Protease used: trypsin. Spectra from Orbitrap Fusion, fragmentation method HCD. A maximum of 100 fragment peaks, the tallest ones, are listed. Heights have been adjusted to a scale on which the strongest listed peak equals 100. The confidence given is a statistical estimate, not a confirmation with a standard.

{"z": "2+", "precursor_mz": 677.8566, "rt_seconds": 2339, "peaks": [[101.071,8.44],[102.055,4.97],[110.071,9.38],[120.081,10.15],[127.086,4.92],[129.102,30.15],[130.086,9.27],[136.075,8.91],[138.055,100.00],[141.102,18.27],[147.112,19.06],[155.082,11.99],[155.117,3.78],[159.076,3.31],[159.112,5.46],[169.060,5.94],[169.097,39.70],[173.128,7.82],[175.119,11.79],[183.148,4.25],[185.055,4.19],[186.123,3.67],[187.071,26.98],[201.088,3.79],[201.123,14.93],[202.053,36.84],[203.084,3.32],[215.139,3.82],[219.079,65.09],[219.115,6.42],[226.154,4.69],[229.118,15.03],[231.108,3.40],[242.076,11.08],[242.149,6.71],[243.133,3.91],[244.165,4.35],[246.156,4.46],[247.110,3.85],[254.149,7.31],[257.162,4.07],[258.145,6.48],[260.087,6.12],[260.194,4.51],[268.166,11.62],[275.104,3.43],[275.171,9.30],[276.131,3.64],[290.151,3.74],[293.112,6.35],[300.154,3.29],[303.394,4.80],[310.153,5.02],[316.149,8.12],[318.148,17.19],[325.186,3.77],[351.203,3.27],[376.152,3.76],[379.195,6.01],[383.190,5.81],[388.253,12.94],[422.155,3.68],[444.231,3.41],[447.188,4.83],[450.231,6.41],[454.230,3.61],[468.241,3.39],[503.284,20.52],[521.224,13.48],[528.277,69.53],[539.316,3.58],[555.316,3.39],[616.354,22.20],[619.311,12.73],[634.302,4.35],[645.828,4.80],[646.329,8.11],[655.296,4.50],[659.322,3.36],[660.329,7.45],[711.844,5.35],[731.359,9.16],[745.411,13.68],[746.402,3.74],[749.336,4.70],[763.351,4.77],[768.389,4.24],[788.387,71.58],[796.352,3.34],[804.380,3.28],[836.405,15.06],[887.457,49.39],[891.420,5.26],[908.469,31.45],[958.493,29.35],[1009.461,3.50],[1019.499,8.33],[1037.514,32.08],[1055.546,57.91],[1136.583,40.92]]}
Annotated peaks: [(101.071, "immonium Q"), (102.055, "a1"), (159.076, "a2"), (169.060, "b2-H2O"), (175.119, "y1"), (187.071, "b2"), (246.156, "y2"), (268.166, "internal-GLP"), (300.154, "b3"), (325.186, "internal-PAVG"), (379.195, "b4-H2O"), (444.231, "y8++"), (450.231, "b5-H2O"), (468.241, "b5"), (528.277, "y10++"), (788.387, "y7"), (887.457, "y8"), (958.493, "y9"), (1055.546, "y10")]
Ranked matches:
1. EGLPAVGDEQLAR, almost certain, 99%
Precursor error: +7.2 ppm
Share of listed intensity explained: 30%
Cleavages seen: 7 of 12
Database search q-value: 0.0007
Measured neutral mass: 1353.699 Da
Peptide ends: one end was not made by the enzyme
Residues whose order the peaks leave open: E1-G2, G7-L11